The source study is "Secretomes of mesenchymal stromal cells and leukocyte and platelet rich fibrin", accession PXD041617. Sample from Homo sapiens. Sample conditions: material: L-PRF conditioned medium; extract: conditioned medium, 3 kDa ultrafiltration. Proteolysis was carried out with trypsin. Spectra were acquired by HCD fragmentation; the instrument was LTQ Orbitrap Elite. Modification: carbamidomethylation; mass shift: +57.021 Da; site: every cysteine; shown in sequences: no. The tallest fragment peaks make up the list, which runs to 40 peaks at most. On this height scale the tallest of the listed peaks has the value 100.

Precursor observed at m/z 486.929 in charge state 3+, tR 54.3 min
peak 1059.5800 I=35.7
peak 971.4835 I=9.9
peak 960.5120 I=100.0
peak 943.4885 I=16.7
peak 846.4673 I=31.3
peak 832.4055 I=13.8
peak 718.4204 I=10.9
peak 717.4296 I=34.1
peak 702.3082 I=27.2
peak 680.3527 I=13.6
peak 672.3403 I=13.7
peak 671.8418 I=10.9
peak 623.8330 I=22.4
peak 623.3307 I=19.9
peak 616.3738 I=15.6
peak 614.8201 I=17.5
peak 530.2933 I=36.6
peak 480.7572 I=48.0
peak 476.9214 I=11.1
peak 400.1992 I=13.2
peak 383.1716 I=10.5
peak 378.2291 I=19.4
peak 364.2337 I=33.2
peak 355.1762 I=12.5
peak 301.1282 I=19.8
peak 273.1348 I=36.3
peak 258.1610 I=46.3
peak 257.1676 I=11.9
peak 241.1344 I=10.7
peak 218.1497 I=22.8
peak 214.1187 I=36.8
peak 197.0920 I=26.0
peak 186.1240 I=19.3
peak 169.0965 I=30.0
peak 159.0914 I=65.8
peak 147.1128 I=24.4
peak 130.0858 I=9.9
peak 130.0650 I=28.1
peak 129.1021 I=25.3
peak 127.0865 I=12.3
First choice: VNWVNETLREAK
Estimated confidence: confident
Molecular formula: C64H103N19O20
Calculated monoisotopic mass: 1457.7627 Da
Share of listed intensity explained: 72%
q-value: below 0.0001
From protein: Plastin-2 (LCP1, P13796)
Protein positions: 522-533
Species: Homo sapiens
Precursor neutral mass: 1457.765 Da
Interpreted peaks: 129.10 is y1-H2O, 130.09 is y1-NH3, 147.11 is y1, 159.09 is Imm-W, 186.12 is a2, 197.09 is b2-NH3, 214.12 is b2, 218.15 is y2, 273.13 is internal NW-CO, 301.13 is internal NW, 383.17 is b3-NH3, 400.20 is b3, 480.76 is y8^2, 530.29 is y9^2, 614.82 is y10-NH3^2, 616.37 is y5, 623.33 is y10^2, 623.83 is y10^2 iso1, 671.84 is y11-NH3^2, 672.34 is y11-NH3^2 iso1, 680.35 is y11^2, 717.43 is y6, 846.47 is y7, 943.49 is y8-NH3, 960.51 is y8, 1059.58 is y9